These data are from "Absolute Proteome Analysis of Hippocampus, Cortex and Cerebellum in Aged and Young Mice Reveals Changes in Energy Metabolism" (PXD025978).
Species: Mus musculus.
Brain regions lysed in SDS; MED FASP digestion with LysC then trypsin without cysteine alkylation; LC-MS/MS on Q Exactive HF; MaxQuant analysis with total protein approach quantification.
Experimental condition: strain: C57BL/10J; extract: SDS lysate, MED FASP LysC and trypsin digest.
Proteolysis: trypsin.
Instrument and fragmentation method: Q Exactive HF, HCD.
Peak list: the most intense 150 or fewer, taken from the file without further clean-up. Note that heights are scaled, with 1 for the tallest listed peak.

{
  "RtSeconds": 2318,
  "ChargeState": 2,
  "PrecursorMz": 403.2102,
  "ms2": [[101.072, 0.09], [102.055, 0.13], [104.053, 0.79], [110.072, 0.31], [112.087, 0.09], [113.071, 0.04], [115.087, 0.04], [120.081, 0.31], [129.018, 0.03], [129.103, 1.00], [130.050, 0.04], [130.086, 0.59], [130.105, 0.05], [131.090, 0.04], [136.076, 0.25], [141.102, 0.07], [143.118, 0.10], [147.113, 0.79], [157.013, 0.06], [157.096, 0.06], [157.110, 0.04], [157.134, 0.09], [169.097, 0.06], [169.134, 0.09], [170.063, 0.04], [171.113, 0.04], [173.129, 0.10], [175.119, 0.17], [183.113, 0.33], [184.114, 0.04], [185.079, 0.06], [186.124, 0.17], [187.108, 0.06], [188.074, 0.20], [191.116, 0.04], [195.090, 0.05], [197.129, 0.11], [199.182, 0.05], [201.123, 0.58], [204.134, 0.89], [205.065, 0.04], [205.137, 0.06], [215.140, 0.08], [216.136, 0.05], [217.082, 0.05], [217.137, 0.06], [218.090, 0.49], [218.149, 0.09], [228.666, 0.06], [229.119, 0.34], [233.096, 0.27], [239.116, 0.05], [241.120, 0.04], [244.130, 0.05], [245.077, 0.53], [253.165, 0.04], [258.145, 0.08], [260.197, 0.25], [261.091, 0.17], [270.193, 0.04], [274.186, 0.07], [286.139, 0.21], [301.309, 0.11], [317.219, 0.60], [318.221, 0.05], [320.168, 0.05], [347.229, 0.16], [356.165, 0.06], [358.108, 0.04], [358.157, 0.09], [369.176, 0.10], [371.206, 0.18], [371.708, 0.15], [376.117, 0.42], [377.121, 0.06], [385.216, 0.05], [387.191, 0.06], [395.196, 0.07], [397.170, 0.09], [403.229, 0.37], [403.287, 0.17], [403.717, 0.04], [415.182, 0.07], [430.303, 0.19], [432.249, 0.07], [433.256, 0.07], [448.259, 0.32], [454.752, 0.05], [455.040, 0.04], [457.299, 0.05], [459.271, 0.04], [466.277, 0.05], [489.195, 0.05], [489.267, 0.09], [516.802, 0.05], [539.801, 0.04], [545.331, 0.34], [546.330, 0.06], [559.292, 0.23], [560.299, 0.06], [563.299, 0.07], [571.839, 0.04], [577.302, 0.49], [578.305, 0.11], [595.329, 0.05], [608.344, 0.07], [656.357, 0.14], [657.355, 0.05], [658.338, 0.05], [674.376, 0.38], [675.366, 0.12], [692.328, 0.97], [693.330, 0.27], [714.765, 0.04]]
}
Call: LDEMLGK
Probability correct: 0.99
Close rivals: n/a
Modifications: none | Formula: C34H60N8O12S | Theoretical neutral mass: 804.4051 Da | Mass error: +0.9 ppm | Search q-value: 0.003 | Source protein: Small integral membrane protein 12 (Smim12, Q78RX3) | Protein's organism: Mus musculus | Neutral mass: 804.406 Da
Peak labels:
147.113: y1
204.134: y2
317.219: y3
448.259: y4
577.302: y5
692.328: y6
229.119: b2
129.103: y1-H2O
130.086: y1-NH3
186.124: y2-H2O
187.108: y2-NH3
559.292: y5-H2O
201.123: a2
358.108: internal DEM-H2O
376.117: internal DEM
102.055: imm E
104.053: imm M
130.105: y1-H2O iso1
131.090: y1-NH3 iso1
205.137: y2 iso1
318.221: y3 iso1
377.121: internal DEM iso1
560.299: y5-H2O iso1
578.305: y5 iso1
693.330: y6 iso1